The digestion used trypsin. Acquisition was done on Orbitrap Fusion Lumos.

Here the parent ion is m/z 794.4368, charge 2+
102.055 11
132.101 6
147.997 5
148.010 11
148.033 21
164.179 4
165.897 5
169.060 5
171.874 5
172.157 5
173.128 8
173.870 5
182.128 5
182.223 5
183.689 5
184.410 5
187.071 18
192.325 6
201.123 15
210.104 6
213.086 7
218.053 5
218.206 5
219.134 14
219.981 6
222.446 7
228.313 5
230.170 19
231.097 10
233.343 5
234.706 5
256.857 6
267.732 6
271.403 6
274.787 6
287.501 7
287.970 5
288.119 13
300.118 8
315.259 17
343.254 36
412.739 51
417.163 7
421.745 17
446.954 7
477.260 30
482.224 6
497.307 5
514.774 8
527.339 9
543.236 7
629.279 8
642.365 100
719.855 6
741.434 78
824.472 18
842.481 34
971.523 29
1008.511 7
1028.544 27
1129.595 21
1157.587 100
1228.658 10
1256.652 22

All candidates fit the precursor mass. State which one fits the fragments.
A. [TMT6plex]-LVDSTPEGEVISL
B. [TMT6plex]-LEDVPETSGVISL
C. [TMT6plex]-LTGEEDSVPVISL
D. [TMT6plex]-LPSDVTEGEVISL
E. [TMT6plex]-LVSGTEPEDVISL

Answer D: [TMT6plex]-LPSDVTEGEVISL.

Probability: 99%
Ions assigned:
| m/z | ion |
|---|---|
| 102.055 | E immonium |
| 132.101 | y1 |
| 169.060 | int. EG-H2O |
| 187.071 | int. EG |
| 201.123 | y2-H2O |
| 213.086 | int. TE-H2O |
| 219.134 | y2 |
| 230.170 | intact tag |
| 231.097 | int. TE |
| 288.119 | int. TEG |
| 300.118 | int. PSD |
| 315.259 | a1 |
| 343.254 | b1 |
| 417.163 | int. TEGE |
| 527.339 | b3 |
| 629.279 | int. PSDVTE |
| 642.365 | b4 |
| 741.434 | b5 |
| 824.472 | b6-H2O |
| 842.481 | b6 |
| 971.523 | b7 |
| 1028.544 | b8 |
| 1129.595 | a9 |
| 1157.587 | b9 |
| 1228.658 | a10 |
| 1256.652 | b10 |